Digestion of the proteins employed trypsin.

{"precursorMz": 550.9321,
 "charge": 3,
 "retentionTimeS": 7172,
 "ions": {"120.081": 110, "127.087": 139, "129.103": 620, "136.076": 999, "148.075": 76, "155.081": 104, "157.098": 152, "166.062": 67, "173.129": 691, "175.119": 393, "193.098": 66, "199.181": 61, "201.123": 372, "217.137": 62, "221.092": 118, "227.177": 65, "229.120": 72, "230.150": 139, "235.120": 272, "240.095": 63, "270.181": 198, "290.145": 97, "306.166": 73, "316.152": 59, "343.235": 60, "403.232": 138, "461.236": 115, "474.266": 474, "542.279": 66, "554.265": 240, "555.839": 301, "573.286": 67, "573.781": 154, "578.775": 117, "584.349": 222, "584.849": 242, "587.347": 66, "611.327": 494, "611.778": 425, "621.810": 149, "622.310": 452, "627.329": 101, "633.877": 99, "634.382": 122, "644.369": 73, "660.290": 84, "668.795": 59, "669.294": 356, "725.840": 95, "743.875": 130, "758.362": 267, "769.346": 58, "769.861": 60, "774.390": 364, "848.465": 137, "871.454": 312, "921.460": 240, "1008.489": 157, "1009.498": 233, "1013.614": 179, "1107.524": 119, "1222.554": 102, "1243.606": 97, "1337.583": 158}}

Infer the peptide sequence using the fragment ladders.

With m/z 550.9321 and charge 3+, the precursor has a neutral mass of 1649.774 Da.

Start at 19.018 (water plus a proton) and follow the y series from the C-terminus:
y1 175.119: +156.101 = R
y2 290.145: +115.026 = D
y3 403.232: +113.087 = L/I
y4 474.266: +71.034 = A
y5 611.327: +137.061 = H
y6 774.390: +163.063 = Y
y7 921.460: +147.070 = F
y 1107.524: +186.064 = perhaps W, or A + D, or E + G (order unknown)
y 1222.554: +115.030 = a mass that would fit D
y 1337.583: +115.029 = D
Interval from the last y ion to the full peptide (MH+): 313.20 = unidentified residues

From these steps alone: <gap 313.20>D<gap 115.030><gap 186.064>FYHALDR. Each L may be isoleucine.

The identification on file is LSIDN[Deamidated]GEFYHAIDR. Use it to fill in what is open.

The gap of 313.20 is LSI, calculated 313.200.
The gap of 115.030 is N[Deamidated], calculated 115.027.
The gap of 186.064 is GE, calculated 186.064.
The whole peptide comes to 1649.769 Da, against 1649.774 measured.

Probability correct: 99%
Annotation: 120.081 imm(F); 136.076 imm(Y); 173.129 a2; 175.119 y1; 201.123 b2; 229.120 int ID; 290.145 y2; 306.166 y5^2; 316.152 int SID; 403.232 y3; 461.236 y7^2; 474.266 y4; 554.265 y9^2; 611.327 y5; 611.778 y10^2; 660.290 y11-H2O^2; 669.294 y11^2; 725.840 y12^2; 769.346 y13^2; 774.390 y6; 921.460 y7; 1107.524 y9; 1222.554 y10; 1337.583 y11